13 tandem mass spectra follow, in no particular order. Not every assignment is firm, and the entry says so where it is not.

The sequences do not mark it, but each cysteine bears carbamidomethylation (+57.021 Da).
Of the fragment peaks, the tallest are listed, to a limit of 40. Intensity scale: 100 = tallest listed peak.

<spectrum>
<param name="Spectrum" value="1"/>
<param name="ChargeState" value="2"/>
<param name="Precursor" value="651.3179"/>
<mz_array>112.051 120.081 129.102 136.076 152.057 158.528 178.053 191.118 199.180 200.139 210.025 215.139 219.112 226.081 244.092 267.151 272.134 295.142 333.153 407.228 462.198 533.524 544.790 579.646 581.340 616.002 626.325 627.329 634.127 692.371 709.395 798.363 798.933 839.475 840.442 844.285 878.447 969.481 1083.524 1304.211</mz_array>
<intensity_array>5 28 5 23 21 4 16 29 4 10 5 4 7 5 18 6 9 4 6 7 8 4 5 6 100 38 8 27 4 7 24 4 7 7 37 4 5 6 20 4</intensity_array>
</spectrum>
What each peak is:
F immonium: 120.081
a2: 191.118
b2: 219.112
int NE-H2O: 226.081
int NE: 244.092
y2: 272.134
b3: 333.153
int PIVD[Dehydrated]: 407.228
b4: 462.198
y5: 581.340
y6-NH3: 692.371
y6: 709.395
y7: 840.442
y8: 969.481
y9: 1083.524
Plausible peptides:
#1 AFNEMQPIVD[Dehydrated]R (prob. 0.85)
Elemental formula: C57H88N16O17S | Organism: Escherichia coli

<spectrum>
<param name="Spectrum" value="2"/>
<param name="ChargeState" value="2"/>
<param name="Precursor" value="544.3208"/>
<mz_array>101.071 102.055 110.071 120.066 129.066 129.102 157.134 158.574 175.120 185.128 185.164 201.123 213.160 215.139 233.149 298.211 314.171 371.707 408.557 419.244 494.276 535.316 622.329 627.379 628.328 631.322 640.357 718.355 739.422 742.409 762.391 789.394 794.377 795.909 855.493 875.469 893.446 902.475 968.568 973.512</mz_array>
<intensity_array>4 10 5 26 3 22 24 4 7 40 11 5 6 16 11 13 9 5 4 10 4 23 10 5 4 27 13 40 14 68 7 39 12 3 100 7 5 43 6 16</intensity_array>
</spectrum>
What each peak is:
Q immonium: 101.071
y1-H2O: 102.055
y1: 120.066
int AL-CO: 157.134
int AL: 185.128
y2-H2O: 215.139
y2: 233.149
b7++: 371.707
b8-H2O++: 419.244
precursor-H2O++: 535.316
b6: 627.379
b7: 742.409
b8: 855.493
b9: 968.568
Plausible peptides:
#1 KVSQALDILT (prob. 0.70)

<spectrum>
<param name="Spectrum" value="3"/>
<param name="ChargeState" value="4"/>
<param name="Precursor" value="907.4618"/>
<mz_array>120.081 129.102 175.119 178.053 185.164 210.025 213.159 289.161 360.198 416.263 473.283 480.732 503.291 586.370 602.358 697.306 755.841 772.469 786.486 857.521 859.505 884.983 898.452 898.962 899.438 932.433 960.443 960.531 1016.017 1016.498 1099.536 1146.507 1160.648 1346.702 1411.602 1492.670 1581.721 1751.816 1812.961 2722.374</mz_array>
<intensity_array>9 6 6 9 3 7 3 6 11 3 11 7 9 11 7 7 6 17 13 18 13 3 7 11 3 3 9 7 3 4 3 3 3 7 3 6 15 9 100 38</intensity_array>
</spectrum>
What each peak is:
F immonium: 120.081
y1: 175.119
y4: 416.263
y5: 503.291
y6: 602.358
b13-H2O++: 697.306
b14++: 755.841
y8: 772.469
y9: 859.505
y10: 960.531
y12: 1160.648
y14: 1346.702
b13: 1411.602
b14-H2O: 1492.670
b15: 1581.721
b17: 1751.816
Plausible peptides:
#1 M[Oxidation]ADSDALRVGDYTVAIGNPFGLGETVTSGIVSALGR isolated at M+1 (prob. 0.90)
Elemental formula: C156H253N43O54S | Organism: Escherichia coli

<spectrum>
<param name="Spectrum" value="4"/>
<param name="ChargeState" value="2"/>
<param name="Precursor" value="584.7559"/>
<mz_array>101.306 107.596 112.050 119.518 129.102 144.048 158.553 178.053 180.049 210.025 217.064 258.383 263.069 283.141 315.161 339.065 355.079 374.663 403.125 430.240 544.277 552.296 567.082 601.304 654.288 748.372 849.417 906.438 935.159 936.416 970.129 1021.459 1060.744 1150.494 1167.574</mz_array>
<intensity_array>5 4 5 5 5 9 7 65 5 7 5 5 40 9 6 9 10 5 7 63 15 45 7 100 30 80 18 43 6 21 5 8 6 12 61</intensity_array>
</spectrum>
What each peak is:
b2: 263.069
int NPA: 283.141
b4-H2O: 403.125
y4: 430.240
y5: 544.277
y6: 601.304
y7: 748.372
y8: 849.417
y9: 906.438
y10: 1021.459
Plausible peptides:
#1 M[Oxidation]DGTFGNPASR (prob. 0.99)
Elemental formula: C47H73N15O18S | Organism: Escherichia coli

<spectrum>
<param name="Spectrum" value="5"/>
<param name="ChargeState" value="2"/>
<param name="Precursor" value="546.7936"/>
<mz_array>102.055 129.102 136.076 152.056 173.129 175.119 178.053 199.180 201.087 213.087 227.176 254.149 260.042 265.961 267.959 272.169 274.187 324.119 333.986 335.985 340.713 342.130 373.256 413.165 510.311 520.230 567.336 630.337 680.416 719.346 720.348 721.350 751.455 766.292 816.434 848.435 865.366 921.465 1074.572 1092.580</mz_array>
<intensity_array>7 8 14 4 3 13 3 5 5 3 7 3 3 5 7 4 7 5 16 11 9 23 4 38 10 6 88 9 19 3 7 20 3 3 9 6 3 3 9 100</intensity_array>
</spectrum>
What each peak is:
a1: 102.055
y1: 175.119
int EA: 201.087
b2: 213.087
y2: 274.187
b3-H2O: 324.119
y6++: 340.713
b3: 342.130
y3: 373.256
b4: 413.165
y4: 510.311
y5: 567.336
y6: 680.416
y7: 751.455
precursor: 1092.580
Plausible peptides:
#1 ET[Dehydrated]EAIGHVVR (prob. 0.45)
#2 ETE[Dehydrated]AIGHVVR (prob. 0.20)
#3 E[Dehydrated]TEAIGHVVR (prob. 0.20)
The doubt is over which residue is modified.
Organism: Escherichia coli

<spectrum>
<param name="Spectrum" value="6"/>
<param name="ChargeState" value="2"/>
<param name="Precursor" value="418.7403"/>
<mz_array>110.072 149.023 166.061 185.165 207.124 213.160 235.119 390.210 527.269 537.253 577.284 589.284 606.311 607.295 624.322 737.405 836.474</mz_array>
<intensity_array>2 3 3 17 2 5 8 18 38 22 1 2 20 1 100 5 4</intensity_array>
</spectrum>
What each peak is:
H immonium: 110.072
a2: 185.165
int PH-CO: 207.124
b2: 213.160
int PH: 235.119
y4: 390.210
y5: 527.269
y6-H2O: 606.311
y6-NH3: 607.295
y6: 624.322
y7: 737.405
precursor: 836.474
Plausible peptides:
#1 VLPHGTGR (prob. 0.99)
Elemental formula: C36H61N13O10 | Organism: Escherichia coli

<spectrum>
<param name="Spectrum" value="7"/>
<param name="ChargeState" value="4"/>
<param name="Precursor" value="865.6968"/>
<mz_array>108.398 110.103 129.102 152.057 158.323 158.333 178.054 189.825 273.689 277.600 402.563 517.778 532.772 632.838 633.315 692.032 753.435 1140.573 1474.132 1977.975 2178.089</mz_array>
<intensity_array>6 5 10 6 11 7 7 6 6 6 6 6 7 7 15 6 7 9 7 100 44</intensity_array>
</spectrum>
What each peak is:
y1-H2O: 129.102
b10-H2O++: 517.778
y13++: 753.435
y18: 1977.975
y20: 2178.089
Plausible peptides:
#1 KLPEDTPVTAQTSIGDNGEIVESTVRYNPVTK isolated at M+1 (prob. 0.45)
#2 KLPEDTPVTAQTSIGDN[Deamidated]GEIVESTVRYNPVTK (prob. 0.10)
A deamidated peptide is hard to tell from a heavier isotope of the unmodified one.

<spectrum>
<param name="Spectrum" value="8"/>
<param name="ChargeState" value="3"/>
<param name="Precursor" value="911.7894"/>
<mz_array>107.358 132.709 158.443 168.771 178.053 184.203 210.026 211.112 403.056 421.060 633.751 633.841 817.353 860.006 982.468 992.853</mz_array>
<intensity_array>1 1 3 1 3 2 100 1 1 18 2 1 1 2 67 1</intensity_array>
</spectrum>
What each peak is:
y15++: 982.468
Plausible peptides:
#1 LSQAGAQLMTWFGVACELHRDWR isolated at M+1 (prob. 0.30)

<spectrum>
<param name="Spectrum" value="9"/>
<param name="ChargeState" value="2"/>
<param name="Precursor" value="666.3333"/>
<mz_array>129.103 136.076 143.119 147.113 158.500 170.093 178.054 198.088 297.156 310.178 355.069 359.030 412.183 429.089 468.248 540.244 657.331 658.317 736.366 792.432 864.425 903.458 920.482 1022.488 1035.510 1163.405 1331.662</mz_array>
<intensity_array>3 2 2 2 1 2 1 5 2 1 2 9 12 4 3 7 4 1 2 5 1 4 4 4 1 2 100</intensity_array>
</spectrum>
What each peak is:
y1-H2O: 129.103
Y immonium: 136.076
y1: 147.113
a2: 170.093
b2: 198.088
b3: 297.156
y2: 310.178
b4: 412.183
y4: 468.248
b5: 540.244
precursor-H2O++: 657.331
b7: 736.366
y7: 792.432
b8: 864.425
y8-NH3: 903.458
y8: 920.482
b10: 1022.488
y9: 1035.510
precursor: 1331.662
Plausible peptides:
#1 QS[Dehydrated]VDQPVQTGYK (prob. 0.75)
#2 QSVD[Dehydrated]QPVQTGYK (prob. 0.10)
The doubt is over which residue is modified.
Organism: Escherichia coli

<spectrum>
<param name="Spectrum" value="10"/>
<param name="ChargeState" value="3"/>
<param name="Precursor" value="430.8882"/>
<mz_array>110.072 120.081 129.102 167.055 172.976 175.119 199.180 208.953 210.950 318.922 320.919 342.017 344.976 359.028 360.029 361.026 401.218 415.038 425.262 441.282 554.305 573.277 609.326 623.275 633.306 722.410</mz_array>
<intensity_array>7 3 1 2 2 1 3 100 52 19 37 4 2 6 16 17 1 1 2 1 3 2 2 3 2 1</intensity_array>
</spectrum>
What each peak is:
H immonium: 110.072
y1: 175.119
y3: 425.262
y4: 554.305
b6: 623.275
Plausible peptides:
#1 HADLADLEHIR isolated at M+1 (prob. 0.50)

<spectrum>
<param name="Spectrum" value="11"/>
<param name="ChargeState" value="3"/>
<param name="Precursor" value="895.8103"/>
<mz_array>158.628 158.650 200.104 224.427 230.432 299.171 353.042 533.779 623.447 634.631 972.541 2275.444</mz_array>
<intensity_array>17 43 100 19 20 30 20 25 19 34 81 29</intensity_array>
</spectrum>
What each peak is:
b2: 200.104
int ALN: 299.171
y9: 972.541
Plausible peptides:
#1 QALNTLREQSQWLGSSNLLGEALR isolated at M+1 (prob. 0.60)

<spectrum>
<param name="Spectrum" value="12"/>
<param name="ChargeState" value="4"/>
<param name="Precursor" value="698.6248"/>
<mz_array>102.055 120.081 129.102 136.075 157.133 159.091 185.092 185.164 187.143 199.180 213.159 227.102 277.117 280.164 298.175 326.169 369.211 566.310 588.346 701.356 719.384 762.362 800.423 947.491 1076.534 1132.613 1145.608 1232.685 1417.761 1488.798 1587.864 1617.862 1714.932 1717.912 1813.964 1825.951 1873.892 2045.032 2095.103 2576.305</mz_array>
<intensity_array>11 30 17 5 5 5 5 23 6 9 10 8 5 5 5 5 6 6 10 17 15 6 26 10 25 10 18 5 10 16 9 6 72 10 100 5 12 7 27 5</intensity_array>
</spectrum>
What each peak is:
E immonium: 102.055
F immonium: 120.081
y5: 588.346
b6: 701.356
y6: 719.384
b7: 800.423
b8: 947.491
b9: 1076.534
y10: 1145.608
y15: 1617.862
y16: 1714.932
y17-H2O: 1825.951
Plausible peptides:
#1 NRTITDVFEPGSTVKPMVVMTALQR isolated at M+1 (prob. 0.90)
Elemental formula: C121H204N34O37S2 | Organism: Escherichia coli

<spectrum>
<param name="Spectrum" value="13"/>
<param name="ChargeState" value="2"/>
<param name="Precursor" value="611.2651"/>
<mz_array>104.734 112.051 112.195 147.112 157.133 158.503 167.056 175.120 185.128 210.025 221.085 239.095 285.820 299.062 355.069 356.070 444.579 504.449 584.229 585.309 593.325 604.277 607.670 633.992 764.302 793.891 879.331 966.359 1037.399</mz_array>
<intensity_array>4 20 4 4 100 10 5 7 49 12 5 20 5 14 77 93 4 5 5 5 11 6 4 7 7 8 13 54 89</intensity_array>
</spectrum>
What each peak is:
y1: 147.112
a2: 157.133
b2: 185.128
y6: 604.277
y7: 764.302
y8: 879.331
y9: 966.359
y10: 1037.399
Plausible peptides:
#1 AIASDCADGMT[Dehydrated]K (prob. 0.45)
#2 AIASDCAD[Dehydrated]GMTK (prob. 0.40)
The doubt is over which residue is modified.
Organism: Escherichia coli

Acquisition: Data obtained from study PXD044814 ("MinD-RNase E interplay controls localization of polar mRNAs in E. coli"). The sample is from Escherichia coli. Cleaved with trypsin. Acquisition was done on Q Exactive Plus. Multiply charged fragments may be listed at their singly charged m/z, since the data were charge-deconvoluted.